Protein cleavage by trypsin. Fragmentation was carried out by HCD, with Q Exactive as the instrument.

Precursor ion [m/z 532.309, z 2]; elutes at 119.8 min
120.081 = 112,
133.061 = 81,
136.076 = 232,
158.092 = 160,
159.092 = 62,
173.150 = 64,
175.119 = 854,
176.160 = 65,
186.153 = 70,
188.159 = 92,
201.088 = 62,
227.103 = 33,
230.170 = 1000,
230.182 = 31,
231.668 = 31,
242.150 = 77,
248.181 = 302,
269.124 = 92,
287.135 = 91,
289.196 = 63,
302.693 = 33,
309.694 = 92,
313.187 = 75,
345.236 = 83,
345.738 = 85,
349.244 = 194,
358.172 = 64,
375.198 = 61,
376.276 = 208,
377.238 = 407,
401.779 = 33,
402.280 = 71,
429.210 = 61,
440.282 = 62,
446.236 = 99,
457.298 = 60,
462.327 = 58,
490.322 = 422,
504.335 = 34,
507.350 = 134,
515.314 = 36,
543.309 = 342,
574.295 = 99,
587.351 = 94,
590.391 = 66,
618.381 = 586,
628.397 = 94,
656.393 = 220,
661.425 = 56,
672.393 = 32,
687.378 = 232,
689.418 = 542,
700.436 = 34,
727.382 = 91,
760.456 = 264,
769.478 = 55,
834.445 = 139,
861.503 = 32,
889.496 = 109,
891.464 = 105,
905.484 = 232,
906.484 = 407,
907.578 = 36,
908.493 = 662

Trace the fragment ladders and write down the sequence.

The precursor's neutral mass is 1062.603 Da, given m/z 532.309 and charge 2+.

We read the y series from the C-terminus, starting from water plus a proton (19.018):
y1 175.119: +156.101 = R
y3 375.198: +200.079 = maybe A + E; order not shown
y4 446.236: +71.038 = A
y5 574.295: +128.059 = Q
y6 687.378: +113.083 = L/I
From: last y ion; to: whole peptide (MH+); difference: 376.23 = F with the terminal +229.16

b ladder, starting at 1.007 for a proton, read from the N-terminus:
b1 377.238: +376.231 = F with the terminal +229.16
b2 490.322: +113.084 = L/I
b3 618.381: +128.059 = Q
b4 689.418: +71.037 = A
b5 760.456: +71.038 = A
b6 889.496: +129.040 = E
Taking water and the last b ion from MH+ leaves 156.10 = R

The matching sequence is [TMT6plex]-FLQAAER, which has a calculated mass of 1062.602 Da. Note that the steps do not separate L from I.

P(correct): 0.99
Annotated peaks: y1 (175.12), y3 (375.20), y4 (446.24), y5 (574.30), y6 (687.38), b1 (377.24), b2 (490.32), b3 (618.38), b4 (689.42), b5 (760.46), b6 (889.50), y1-NH3 (158.09), y2-NH3 (287.14), y3-NH3 (358.17), y4-NH3 (429.21), b4-NH3 (672.39), a1 (349.24), a2 (462.33), a3 (590.39), a4 (661.43), a6 (861.50), internal AE (201.09), internal LQ (242.15), internal LQA (313.19), immonium F (120.08), whole tag (230.17)